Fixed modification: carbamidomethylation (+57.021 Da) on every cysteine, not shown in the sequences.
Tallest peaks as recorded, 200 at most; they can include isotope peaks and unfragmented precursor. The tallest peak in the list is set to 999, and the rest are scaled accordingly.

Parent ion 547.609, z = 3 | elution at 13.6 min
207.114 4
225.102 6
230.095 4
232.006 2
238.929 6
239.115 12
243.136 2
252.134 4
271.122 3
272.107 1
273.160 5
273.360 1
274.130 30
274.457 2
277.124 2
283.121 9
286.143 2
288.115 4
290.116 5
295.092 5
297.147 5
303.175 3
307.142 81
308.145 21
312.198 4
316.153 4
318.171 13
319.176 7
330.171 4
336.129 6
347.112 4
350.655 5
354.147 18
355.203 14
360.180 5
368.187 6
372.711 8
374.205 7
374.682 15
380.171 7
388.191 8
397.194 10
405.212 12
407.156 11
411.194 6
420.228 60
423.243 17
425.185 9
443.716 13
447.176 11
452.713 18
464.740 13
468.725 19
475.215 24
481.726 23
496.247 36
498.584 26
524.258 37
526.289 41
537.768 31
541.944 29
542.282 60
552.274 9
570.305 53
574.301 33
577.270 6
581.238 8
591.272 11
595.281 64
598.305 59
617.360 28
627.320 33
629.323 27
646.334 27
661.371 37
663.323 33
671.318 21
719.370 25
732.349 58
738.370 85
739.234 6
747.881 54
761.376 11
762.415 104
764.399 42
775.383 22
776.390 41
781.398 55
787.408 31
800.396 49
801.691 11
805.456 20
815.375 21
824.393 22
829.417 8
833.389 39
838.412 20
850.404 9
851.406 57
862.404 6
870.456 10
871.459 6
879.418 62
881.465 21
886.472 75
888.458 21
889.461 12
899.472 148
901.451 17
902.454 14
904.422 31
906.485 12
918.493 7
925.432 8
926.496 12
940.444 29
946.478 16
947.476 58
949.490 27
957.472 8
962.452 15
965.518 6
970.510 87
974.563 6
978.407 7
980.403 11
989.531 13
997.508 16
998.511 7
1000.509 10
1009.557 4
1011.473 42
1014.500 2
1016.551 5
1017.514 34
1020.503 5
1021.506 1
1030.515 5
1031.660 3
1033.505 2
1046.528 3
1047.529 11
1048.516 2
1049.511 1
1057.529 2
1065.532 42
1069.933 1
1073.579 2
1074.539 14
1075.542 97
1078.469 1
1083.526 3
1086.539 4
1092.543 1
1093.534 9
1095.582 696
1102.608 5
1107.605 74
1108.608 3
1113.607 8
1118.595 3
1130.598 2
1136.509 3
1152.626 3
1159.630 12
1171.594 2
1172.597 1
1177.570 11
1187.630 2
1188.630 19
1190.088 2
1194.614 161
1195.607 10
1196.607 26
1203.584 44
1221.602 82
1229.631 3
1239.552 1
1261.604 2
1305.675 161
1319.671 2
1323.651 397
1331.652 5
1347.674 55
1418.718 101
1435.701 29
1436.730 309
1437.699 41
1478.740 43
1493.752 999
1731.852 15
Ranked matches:
1) FGLESHAHTIQICK: 0.99
Modified residues: only the fixed ones
Theoretical neutral mass: 1639.8141 Da
Share of listed intensity explained: 47%
Backbone bonds with an ion: 11 of 13
Protein: ATP-binding cassette sub-family F member 1 (Abcf1, Q6P542)
Species: Mus musculus
Annotated peaks:
* 1493.752 = y13+
* 1323.651 = y11+
* 1436.730 = y12+
* 1194.614 = y10+
* 899.472 = y7+
* 762.415 = y6+
* 1418.718 = y12-H2O+
* 1075.542 = b10-H2O+
* 970.510 = y8+
* 738.370 = y13-H2O++
* 1221.602 = b11+
* 307.142 = y2+
* 879.418 = b8+
* 420.228 = y3+
* 1203.584 = b11-H2O+
* 661.371 = y5+
* 541.944 = prec-NH3+++
* 481.726 = b9-H2O++
* 881.465 = y7-H2O+
* 671.318 = b6+
* 308.145 = y2+ iso1
* 962.452 = b9-H2O+
* 239.115 = int(HT)
* 1177.570 = y10-NH3+
* 1195.607 = y10+ iso1
* 1093.534 = b10+
* 372.711 = y6-H2O++
* 290.116 = y2-NH3+
* 243.136 = int(LE)

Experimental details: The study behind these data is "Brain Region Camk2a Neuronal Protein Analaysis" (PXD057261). The sample was sourced from Mus musculus. The sample: extract: BONCAT-labelled protein enrichment (DBCO beads). The proteins were cleaved with trypsin. The mass spectrometer was timsTOF Pro.